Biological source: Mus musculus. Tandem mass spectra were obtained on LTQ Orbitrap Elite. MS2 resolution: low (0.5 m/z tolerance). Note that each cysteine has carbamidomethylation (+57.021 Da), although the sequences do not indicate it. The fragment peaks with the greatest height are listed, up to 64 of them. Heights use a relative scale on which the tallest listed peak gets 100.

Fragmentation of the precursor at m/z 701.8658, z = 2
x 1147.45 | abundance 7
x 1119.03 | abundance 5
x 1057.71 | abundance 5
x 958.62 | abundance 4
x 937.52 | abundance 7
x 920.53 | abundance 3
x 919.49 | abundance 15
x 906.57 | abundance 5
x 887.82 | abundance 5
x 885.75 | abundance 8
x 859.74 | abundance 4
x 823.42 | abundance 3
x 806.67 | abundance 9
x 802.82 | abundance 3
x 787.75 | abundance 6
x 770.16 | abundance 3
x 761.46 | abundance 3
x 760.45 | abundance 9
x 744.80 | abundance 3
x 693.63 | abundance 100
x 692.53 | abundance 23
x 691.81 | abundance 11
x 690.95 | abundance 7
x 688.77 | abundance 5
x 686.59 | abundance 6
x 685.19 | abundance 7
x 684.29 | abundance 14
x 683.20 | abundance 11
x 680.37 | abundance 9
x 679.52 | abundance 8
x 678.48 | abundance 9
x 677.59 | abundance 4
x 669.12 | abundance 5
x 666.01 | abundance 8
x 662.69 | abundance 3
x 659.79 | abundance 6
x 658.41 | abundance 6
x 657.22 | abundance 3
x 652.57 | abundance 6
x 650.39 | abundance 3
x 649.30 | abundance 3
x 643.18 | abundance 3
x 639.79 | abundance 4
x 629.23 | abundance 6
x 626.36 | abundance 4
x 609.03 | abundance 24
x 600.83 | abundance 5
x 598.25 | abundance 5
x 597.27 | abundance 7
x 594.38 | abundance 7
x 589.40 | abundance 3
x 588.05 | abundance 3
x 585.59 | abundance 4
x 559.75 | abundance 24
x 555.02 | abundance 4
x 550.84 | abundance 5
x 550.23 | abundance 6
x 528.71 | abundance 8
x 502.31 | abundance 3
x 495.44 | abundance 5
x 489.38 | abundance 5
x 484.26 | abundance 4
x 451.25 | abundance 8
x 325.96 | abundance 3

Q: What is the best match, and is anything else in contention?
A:
* SVCHLQKVFER - 99%

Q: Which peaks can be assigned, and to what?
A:
- 451.25: y3
- 484.26: b4
- 528.71: y8 2+
- 550.23: y4
- 597.27: b5
- 609.03: y9 2+
- 678.48: y5
- 806.67: y6
- 919.49: y7
- 920.53: y7 iso1

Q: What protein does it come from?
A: Annexin A2 (Anxa2, P07356), residues 221 to 231.

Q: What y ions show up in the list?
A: y3, y4, y5, y6, y7, y8 and y9.

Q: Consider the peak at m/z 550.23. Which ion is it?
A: The ion y4 gives the peak at m/z 550.23; it corresponds to the last 4 residues (VFER), charge 1+.